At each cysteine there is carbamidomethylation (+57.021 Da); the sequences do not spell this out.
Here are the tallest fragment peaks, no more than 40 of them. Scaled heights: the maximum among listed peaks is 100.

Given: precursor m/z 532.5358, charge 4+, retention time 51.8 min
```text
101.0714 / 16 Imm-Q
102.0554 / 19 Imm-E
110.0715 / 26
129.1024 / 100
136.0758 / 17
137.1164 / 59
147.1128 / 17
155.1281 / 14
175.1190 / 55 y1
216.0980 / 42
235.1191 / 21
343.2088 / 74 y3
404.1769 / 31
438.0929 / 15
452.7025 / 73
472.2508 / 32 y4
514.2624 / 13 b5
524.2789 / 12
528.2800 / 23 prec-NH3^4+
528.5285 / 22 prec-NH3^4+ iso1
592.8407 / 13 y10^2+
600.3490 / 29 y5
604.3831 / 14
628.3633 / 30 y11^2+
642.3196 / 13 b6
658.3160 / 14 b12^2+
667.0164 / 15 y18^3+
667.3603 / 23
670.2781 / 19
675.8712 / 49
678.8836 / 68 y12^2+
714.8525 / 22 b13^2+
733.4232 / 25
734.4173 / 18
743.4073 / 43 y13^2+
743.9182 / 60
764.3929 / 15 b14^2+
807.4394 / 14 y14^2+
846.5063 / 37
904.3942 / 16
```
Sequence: KAGEQQETASRELVKEPAR
Assignment confidence: 99%
Modifications: none | Calculated monoisotopic mass: 2126.1080 Da | Precursor error: +2.9 ppm | Share of listed intensity explained: 44% | Cleavages seen: 12 of 18 | Protein: Nuclear mitotic apparatus protein 1 (NUMA1, Q14980) | Residues: 925-943 | Protein's organism: Homo sapiens | Neutral mass: 2126.114 Da | Residues the ladder does not order: A2-Q5, S10-E12, P17-A18

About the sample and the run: The sample analysed here came from Homo sapiens. Sample conditions: material: FFPE prostate tissue; extract: whole cell protein extract; method: super-SILAC spike-in, SAX fractionation, Q Exactive. Proteolysis was carried out with trypsin. Fragmented using HCD.